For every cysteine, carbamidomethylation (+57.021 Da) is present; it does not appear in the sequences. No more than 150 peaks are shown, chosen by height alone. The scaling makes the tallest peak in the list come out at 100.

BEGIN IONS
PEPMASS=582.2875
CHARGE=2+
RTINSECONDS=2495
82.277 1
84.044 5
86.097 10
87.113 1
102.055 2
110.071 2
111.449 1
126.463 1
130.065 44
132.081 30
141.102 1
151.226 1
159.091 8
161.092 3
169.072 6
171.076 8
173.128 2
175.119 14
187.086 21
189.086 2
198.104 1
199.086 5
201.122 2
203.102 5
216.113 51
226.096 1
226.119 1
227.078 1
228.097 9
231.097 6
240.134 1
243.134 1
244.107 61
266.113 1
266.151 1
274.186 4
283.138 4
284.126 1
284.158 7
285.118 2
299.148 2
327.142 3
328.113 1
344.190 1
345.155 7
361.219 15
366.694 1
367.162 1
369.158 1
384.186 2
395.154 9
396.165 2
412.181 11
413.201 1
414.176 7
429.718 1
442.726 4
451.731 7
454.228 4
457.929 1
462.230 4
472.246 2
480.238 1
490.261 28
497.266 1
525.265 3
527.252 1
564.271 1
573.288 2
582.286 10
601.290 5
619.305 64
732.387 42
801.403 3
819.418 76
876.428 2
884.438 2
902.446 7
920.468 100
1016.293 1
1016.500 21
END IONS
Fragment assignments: y1 (175.119); y2 (274.186); y3 (361.219); y4 (490.261); y5 (619.305); y6 (732.387); y6++ (366.694); y7 (819.418); y8 (920.468); b2 (244.107); b3 (345.155); y3-NH3 (344.190); y4-H2O (472.246); y5-H2O (601.290); y7-H2O (801.403); y8-H2O++ (451.731); b2-H2O (226.096); b3-H2O (327.142); b4-H2O (414.176); a2 (216.113); precursor++ (582.286); int. TS-CO (161.092); int. TS-H2O (171.076); int. SL-CO (173.128); int. TS (189.086); int. SL (201.122); int. LE (243.134); E-H2O immonium (84.044); L/I immonium (86.097); E immonium (102.055); W immonium (159.091)
Putative peptide: GWTSLEESVR, 99%
Calculated monoisotopic mass: 1162.5619 Da | Backbone bonds with an ion: 8 of 9 | Organism: Sordaria macrospora | Specificity: one end was not made by the enzyme | Stretches of unproven order: G1-W2

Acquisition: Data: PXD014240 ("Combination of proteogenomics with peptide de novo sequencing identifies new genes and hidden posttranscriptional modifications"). Species: Sordaria macrospora. Protease: trypsin.